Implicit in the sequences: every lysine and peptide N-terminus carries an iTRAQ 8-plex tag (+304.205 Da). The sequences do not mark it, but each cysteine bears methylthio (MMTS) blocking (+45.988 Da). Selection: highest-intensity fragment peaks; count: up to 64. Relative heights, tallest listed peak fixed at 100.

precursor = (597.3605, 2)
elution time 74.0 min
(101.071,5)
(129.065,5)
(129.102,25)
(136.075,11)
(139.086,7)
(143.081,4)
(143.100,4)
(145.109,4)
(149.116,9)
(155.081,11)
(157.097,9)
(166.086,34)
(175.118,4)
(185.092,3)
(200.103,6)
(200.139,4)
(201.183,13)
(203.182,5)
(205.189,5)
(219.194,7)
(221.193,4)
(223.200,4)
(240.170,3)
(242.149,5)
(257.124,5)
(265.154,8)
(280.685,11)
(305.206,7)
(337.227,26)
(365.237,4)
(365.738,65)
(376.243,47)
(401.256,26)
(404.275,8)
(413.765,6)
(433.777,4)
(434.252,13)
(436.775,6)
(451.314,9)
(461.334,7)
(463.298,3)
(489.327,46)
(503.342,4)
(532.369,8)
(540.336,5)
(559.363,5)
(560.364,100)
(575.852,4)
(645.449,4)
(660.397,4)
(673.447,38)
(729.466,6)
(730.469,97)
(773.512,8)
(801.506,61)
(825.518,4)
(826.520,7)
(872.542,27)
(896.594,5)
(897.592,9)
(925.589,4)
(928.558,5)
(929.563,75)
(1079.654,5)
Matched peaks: 166.086: y1 +F, 265.154: y2 +V, 376.243: b1 +A, 489.327: b2 +L, 560.364: b3 +A, 673.447: b4 +L, 730.469: b5 +G, 801.506: b6 +A, 872.542: b7 +A, 929.563: b8 +G, 461.334: a2, 532.369: a3, 645.449: a4, 773.512: a6, 101.071: internal GA-CO, 129.065: internal GA, 129.102: internal GV-CO, 143.081: internal AA, 157.097: internal GV, 200.103: internal GAA, 242.149: internal ALG, 257.124: internal GAAG
Possible identities: {"ALALGAAGVF": "near certain"}
Intensity explained: 64%
Cleavage: one end was not made by the enzyme
Order not shown by the fragments: none

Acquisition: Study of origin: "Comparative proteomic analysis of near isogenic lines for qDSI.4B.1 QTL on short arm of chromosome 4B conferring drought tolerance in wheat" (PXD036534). Species sampled: Triticum aestivum. Experimental condition: strain: near-isogenic line pair qDSI.4B.1-8; material: flag leaf; time: 7 days after anthesis; fraction: 8. Digested with trypsin. Spectra were acquired on Q Exactive HF.